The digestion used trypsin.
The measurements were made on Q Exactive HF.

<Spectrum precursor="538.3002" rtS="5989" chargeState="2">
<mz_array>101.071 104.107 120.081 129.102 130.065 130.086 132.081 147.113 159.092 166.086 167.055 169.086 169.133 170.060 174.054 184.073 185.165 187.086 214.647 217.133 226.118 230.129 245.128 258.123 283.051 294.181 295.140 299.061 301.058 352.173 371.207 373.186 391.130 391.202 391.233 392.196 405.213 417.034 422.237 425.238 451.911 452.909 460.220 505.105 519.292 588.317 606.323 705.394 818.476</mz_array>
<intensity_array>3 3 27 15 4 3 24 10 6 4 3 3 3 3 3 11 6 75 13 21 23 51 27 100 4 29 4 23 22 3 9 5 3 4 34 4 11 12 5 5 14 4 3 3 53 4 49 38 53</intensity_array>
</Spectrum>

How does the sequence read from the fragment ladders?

The precursor at m/z 538.3002 with charge 2+ has a neutral mass of 1074.586 Da.

The y-ion series, read from the C-terminus, with a start of 19.018 (water plus a proton):
y1 147.113: +128.095 = K
y2 294.181: +147.068 = F
y3 422.237: +128.056 = Q
y4 519.292: +97.055 = P
y5 606.323: +87.031 = S
y6 705.394: +99.071 = V
y7 818.476: +113.082 = L/I
The gap from the last y ion to the whole peptide (MH+) is 257.12, which corresponds to perhaps A + W, or E + Q (order unknown)

b series, N-terminal residue first, counted from a proton (1.007):
b2 258.123: +257.116 = perhaps A + W, or E + Q (order unknown)
b3 371.207: +113.084 = L/I

So far the sequence reads {257.116}LVSPQFK, with masses in place of the unread parts. Read L as L or I.

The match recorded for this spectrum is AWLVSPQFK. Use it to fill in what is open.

- AW: calculated 257.116, observed 257.116
Peptide mass: 1074.586 Da (calculated).

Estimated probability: 99%
Matched peaks: y1 +K (147.113) | y2 +F (294.181) | y3 +Q (422.237) | y4 +P (519.292) | y5 +S (606.323) | y6 +V (705.394) | y7 +L (818.476) | b2 +AW (258.123) | b3 +L (371.207) | y1-H2O (129.102) | y1-NH3 (130.086) | y3-NH3 (405.213) | y5-H2O (588.317) | a2 (230.129) | internal PQ (226.118) | internal PQF (373.186) | internal SPQF (460.220) | imm. Q (101.071) | imm. F (120.081) | imm. W (159.092)